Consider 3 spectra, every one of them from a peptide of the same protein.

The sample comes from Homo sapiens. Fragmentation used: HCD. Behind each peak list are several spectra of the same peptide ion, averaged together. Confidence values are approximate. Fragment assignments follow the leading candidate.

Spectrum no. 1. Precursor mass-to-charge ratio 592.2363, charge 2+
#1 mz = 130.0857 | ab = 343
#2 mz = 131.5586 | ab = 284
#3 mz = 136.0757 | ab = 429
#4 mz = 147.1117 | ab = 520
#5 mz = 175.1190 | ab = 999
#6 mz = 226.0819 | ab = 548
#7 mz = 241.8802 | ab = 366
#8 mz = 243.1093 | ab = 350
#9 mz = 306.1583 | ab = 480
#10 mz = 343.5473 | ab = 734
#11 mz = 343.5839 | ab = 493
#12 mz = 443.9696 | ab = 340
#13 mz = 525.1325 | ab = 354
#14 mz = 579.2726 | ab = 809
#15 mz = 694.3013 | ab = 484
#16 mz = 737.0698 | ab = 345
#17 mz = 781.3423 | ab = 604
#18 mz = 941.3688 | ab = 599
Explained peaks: 175.1190 [y1], 226.0819 [b2-NH3], 243.1093 [b2], 306.1583 [y2], 579.2726 [y4], 694.3013 [y5], 781.3423 [y6], 941.3688 [y7]
Proposed sequence: QNC[Carbamidomethyl]SDC[Carbamidomethyl]LMR
Confidence: high, 99%

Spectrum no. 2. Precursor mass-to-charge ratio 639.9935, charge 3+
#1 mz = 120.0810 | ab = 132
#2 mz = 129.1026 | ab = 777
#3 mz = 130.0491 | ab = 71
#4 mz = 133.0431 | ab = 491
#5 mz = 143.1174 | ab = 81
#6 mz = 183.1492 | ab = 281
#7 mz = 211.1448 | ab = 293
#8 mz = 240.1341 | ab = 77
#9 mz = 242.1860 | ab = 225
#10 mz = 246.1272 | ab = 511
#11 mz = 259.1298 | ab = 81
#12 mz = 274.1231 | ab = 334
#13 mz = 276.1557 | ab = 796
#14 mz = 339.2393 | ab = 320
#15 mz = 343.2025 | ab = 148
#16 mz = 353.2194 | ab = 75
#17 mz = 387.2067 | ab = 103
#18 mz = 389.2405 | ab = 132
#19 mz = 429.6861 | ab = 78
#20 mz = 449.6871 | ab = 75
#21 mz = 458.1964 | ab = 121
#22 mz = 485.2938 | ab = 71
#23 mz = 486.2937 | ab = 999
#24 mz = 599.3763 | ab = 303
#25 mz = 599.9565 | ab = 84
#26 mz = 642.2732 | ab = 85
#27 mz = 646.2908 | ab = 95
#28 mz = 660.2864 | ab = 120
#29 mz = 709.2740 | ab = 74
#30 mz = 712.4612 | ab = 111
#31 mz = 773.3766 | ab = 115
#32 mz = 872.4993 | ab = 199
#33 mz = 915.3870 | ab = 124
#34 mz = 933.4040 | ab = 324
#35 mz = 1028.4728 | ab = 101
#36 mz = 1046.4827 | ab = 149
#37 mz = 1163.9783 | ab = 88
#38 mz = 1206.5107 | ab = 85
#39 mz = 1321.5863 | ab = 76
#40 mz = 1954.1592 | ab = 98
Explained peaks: 130.0491 [y1-H2O], 133.0431 [a1], 183.1492 [internal-LP-CO], 211.1448 [internal-LP], 242.1860 [internal-IK], 246.1272 [a2], 259.1298 [b4++], 274.1231 [b2], 276.1557 [y2], 339.2393 [internal-PLK], 387.2067 [internal-LC[Carbamidomethyl]L], 389.2405 [y3], 429.6861 [b7-H2O++], 458.1964 [b8-H2O++], 486.2937 [y4], 599.3763 [y5], 646.2908 [b5], 712.4612 [y6], 872.4993 [y7], 915.3870 [b8-H2O], 933.4040 [b8], 1028.4728 [b9-H2O], 1046.4827 [b9], 1206.5107 [b10]
Proposed sequence: C[Carbamidomethyl]IKDEETGLC[Carbamidomethyl]LLPLKE
Confidence: high, 99%

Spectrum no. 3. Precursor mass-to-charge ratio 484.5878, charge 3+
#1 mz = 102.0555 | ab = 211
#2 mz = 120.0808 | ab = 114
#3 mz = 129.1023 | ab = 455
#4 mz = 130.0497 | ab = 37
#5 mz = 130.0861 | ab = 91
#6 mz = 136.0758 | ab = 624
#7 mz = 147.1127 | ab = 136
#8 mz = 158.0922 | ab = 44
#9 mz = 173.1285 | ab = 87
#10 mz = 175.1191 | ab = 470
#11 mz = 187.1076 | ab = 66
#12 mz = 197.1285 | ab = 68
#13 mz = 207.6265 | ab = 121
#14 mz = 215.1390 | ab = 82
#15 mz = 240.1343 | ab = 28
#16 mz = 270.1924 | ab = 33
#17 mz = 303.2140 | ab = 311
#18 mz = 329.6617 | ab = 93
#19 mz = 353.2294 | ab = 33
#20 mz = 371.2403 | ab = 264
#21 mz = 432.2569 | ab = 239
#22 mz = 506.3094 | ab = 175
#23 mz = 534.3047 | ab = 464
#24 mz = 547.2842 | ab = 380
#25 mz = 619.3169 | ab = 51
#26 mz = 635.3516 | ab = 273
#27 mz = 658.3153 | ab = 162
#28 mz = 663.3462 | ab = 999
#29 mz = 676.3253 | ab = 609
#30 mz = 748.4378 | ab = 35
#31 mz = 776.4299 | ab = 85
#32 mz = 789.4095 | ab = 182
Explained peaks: 102.0555 [Imm-E], 136.0758 [Imm-Y], 158.0922 [y1-NH3], 175.1191 [y1], 197.1285 [internal-LT-H2O], 207.6265 [y3-H2O++], 215.1390 [internal-LT], 270.1924 [b2], 303.2140 [y2], 329.6617 [y5-H2O++], 353.2294 [b3-H2O], 371.2403 [b3], 432.2569 [y3], 506.3094 [a4], 534.3047 [b4], 547.2842 [y4], 635.3516 [a5], 658.3153 [y5-H2O], 663.3462 [b5], 676.3253 [y5], 748.4378 [a6], 776.4299 [b6], 789.4095 [y6]
Proposed sequence: RLTYEIEDEKR
Confidence: high, 99%

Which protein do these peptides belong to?
Desmoplakin (DSP, P15924).